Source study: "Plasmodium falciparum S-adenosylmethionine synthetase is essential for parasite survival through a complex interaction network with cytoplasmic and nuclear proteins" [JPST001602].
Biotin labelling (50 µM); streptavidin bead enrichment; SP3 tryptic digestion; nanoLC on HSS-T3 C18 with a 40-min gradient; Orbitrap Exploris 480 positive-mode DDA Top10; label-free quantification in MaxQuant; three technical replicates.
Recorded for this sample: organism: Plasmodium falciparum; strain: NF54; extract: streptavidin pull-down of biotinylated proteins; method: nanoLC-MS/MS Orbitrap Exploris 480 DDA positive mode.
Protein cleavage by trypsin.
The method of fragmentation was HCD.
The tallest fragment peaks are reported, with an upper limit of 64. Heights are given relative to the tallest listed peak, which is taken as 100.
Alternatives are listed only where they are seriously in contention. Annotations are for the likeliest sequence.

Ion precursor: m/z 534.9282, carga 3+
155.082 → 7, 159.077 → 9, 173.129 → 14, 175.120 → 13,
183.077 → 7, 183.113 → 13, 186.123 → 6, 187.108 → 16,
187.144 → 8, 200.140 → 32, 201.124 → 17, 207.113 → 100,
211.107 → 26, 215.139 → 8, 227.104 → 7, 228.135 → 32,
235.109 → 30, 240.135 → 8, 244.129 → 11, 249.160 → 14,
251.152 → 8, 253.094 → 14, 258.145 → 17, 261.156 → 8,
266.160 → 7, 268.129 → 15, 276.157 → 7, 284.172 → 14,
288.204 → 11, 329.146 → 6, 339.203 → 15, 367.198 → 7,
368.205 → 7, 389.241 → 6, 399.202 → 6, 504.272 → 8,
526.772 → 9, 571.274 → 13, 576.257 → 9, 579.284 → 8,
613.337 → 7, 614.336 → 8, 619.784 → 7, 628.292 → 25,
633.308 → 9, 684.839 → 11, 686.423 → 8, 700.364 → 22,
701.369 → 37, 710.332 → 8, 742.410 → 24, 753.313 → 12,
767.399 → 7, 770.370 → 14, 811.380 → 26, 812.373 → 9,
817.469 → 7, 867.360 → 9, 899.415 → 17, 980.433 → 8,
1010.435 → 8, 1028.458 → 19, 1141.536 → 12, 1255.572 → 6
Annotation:
a2: 207.113
b2: 235.109
y10(2+): 628.292
y8: 1028.458
y7: 899.415
y2-H2O: 258.145
y6: 770.370
y9(2+): 571.274
y9: 1141.536
y11(2+): 684.839
y5: 633.308
y4: 504.272
y2: 276.157
y10-NH3(2+): 619.784
y3: 389.241
Possible peptides:
1. AYINLEEHEDIEK	99%
Mods: none
Chemical formula: C70H107N17O26
Theoretical neutral mass: 1601.7573 Da
Explained intensity: 33%
Cleavages seen: 10 of 12
Stretches of unproven order: A1-Y2, E12-K13